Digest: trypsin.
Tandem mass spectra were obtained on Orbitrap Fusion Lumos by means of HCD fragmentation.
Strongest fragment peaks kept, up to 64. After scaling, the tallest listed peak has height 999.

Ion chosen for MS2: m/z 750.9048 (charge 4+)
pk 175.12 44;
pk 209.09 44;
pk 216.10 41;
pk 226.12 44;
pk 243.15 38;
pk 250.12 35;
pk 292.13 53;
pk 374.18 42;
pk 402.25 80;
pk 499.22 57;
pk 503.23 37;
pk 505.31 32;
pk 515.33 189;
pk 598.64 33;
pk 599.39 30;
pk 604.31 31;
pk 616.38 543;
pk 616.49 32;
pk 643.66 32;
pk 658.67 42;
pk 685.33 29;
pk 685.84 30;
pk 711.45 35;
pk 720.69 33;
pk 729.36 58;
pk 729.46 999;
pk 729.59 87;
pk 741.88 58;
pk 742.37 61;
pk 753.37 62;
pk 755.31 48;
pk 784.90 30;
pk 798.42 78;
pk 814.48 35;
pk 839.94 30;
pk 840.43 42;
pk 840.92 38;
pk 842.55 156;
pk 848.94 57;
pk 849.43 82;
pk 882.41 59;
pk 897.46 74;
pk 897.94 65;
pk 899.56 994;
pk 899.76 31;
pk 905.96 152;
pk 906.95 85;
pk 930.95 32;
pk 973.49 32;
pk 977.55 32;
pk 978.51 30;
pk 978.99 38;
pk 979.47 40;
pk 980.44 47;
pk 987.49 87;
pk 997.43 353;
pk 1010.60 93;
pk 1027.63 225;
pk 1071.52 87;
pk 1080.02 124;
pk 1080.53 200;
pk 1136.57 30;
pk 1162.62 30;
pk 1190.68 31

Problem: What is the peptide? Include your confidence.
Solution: NKMEIHEDPKFLITNYQGILTLNIR (prob. 99%)

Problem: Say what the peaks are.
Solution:
y1: 175.12
internal TN: 216.10
b2-NH3: 226.12
b2: 243.15
internal YQ: 292.13
b3: 374.18
y3: 402.25
b8++: 499.22
b4: 503.23
y9-H2O++: 505.31
y4: 515.33
b15+++: 604.31
y5: 616.38
b16+++: 658.67
b11++: 685.33
b11++ isotope: 685.84
y6-H2O: 711.45
y6: 729.46
b12++: 741.88
b12++ isotope: 742.37
b6: 753.37
b13++: 798.42
b14-H2O++: 839.94
b14-NH3++: 840.43
y7: 842.55
b14++: 848.94
b7: 882.41
b15-NH3++: 897.46
y8: 899.56
b15++: 905.96
b16-NH3++: 978.99
b16++: 987.49
b8: 997.43
y9-NH3: 1010.60
y9: 1027.63
b18-NH3++: 1071.52
b18++: 1080.02
b19++: 1136.57
y10: 1190.68